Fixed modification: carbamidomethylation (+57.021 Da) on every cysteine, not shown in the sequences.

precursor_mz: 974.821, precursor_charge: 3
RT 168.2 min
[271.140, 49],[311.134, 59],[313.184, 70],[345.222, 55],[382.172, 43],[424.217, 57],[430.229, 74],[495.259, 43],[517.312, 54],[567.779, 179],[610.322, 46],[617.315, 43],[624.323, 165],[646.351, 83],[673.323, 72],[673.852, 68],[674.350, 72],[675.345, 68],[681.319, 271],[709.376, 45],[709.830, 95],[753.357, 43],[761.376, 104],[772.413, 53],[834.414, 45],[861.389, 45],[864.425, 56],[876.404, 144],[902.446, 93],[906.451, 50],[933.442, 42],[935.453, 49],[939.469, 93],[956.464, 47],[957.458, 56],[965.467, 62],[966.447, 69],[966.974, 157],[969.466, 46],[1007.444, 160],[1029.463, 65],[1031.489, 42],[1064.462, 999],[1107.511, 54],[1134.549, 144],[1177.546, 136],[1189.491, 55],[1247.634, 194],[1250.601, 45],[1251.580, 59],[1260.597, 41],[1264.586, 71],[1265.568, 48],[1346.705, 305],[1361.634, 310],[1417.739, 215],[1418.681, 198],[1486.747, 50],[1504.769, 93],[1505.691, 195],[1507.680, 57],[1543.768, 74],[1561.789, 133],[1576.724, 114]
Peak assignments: 345.222: y3, 517.312: y5, 646.351: y6, 761.376: y7, 876.404: y8, 1007.444: y9, 1064.462: y10, 1177.546: y11, 1264.586: y12, 1361.634: y13, 681.319: y13++, 709.830: y14++, 1505.691: y15, 753.357: y15++, 1576.724: y16, 313.184: b3, 906.451: b9, 1134.549: b11, 567.779: b11++, 1247.634: b12, 624.323: b12++, 1346.705: b13, 673.852: b13++, 1417.739: b14, 709.376: b14++, 1504.769: b15, 1561.789: b16, 495.259: b5-NH3, 1486.747: b15-H2O, 1543.768: b16-H2O, 864.425: b18-H2O++, 271.140: int(AQA), 674.350: b13++ isotope
Proposed peptide: LAQAQAADHLDLVASGPSIGMDDEATAVR (highly likely)
PTMs: none | Theoretical neutral mass: 2921.4189 Da | Cleavages seen: 17 of 28 | Precursor neutral mass: 2921.441 Da

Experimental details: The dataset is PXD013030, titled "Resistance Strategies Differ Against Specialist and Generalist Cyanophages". Experimental condition: organism: Synechococcus; treatment: cyanophage infection. Protease for the digest: trypsin. Data were collected with HCD fragmentation on Q Exactive.